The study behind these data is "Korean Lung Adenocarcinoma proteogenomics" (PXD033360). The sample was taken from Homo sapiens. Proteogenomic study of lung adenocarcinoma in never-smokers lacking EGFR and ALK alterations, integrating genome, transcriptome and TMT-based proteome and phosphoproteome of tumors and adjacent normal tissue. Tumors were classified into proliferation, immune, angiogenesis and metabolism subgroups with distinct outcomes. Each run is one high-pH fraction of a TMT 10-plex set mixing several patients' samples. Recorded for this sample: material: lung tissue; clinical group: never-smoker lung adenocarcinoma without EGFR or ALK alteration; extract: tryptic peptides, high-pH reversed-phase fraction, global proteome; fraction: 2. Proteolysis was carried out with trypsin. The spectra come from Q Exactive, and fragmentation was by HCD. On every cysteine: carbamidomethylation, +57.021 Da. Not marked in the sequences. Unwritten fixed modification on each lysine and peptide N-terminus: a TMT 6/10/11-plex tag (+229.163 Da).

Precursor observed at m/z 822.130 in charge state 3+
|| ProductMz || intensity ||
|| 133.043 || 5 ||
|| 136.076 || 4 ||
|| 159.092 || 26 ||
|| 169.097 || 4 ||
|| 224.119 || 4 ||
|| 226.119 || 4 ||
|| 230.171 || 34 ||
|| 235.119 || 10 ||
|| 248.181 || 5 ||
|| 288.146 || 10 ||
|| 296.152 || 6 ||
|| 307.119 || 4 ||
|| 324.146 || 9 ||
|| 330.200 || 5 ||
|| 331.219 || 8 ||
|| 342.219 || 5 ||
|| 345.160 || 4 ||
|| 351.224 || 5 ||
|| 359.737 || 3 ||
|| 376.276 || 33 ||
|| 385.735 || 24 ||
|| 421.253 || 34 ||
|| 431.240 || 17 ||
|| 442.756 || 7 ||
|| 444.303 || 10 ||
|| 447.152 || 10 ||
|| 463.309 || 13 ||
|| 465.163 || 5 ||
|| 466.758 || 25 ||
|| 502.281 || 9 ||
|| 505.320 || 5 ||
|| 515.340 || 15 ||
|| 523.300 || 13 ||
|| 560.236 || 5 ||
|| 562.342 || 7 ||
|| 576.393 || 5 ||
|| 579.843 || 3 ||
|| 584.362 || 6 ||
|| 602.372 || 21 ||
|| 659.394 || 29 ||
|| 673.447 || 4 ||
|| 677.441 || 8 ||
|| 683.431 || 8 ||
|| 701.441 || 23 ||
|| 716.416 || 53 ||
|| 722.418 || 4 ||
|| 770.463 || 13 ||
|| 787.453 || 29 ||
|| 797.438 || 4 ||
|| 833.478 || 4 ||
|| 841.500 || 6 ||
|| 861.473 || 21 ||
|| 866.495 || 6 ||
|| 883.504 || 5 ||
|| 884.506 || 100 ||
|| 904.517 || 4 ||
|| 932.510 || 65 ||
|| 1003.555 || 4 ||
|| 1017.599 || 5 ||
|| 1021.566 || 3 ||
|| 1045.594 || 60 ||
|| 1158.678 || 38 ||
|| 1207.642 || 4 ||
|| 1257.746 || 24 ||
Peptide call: TLASVCALLVWHPAGPGEK
Est. probability: 0.99
Modified residues: only the fixed ones
Backbone bonds with an ion: 18 of 18
Species: Homo sapiens
Precursor neutral mass: 2463.368 Da
Residues the ladder does not order: none
Fragment matches:
imm C(cam)	133.043
imm W	159.092
int(PA)	169.097
int(PAG)	226.119
intact tag	230.171
int(HP)	235.119
int(WH-28)	296.152
int(WH)	324.146
y4^2+	330.200
b1	331.219
int(CAL)	345.160
y1	376.276
y7^2+	442.756
b2	444.303
y8-18^2+	502.281
y2	505.320
b3	515.340
y3	562.342
b4-18	584.362
b4	602.372
y4	659.394
a5	673.447
b5-18	683.431
b5	701.441
y5	716.416
y6	787.453
a6	833.478
b6	861.473
y7-18	866.495
y7	884.506
a7	904.517
b7	932.510
y8-18	1003.555
a8	1017.599
y8	1021.566
b8	1045.594
b9	1158.678
y9	1207.642
b10	1257.746